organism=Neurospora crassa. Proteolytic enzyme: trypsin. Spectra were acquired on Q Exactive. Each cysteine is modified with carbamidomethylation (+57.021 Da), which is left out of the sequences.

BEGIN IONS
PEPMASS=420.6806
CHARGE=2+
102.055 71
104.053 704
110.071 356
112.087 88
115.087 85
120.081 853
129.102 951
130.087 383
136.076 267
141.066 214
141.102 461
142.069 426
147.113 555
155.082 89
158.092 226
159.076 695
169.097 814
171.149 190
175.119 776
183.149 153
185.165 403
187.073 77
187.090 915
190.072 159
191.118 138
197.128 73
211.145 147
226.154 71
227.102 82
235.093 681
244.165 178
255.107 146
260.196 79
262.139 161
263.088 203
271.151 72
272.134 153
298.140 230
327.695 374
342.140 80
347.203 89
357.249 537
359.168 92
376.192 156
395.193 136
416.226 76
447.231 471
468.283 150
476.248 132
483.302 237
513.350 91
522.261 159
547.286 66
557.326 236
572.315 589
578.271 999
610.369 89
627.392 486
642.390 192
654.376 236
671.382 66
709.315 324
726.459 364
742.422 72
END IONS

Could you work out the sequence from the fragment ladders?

Precursor m/z 420.6806 at 2+ works out to 839.347 Da neutral mass.

The y series is read from the C-terminus and starts from water plus a proton (19.018):
y1 175.119: +156.101 = R
y3 376.192: +201.073 = a mass that would fit N + S
y4 447.231: +71.039 = A
y5 578.271: +131.040 = M
y6 709.315: +131.044 = M
Delta mass, final y ion to intact peptide (MH+): 131.04 = M

That gives MMMA<gap 201.073>R; these steps do not settle the rest.

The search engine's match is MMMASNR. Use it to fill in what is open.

201.073 = SN (calculated 201.075)
The whole peptide comes to 839.345 Da, against 839.347 measured.

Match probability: 0.99
What each peak is: Imm-M = 104.053; Imm-R-NH3 = 112.087; y1-NH3 = 158.092; y1 = 175.119; a2 = 235.093; b2 = 263.088; y2-H2O = 271.151; y2-NH3 = 272.134; y3-NH3 = 359.168; y3 = 376.192; y4 = 447.231; y5 = 578.271; y6 = 709.315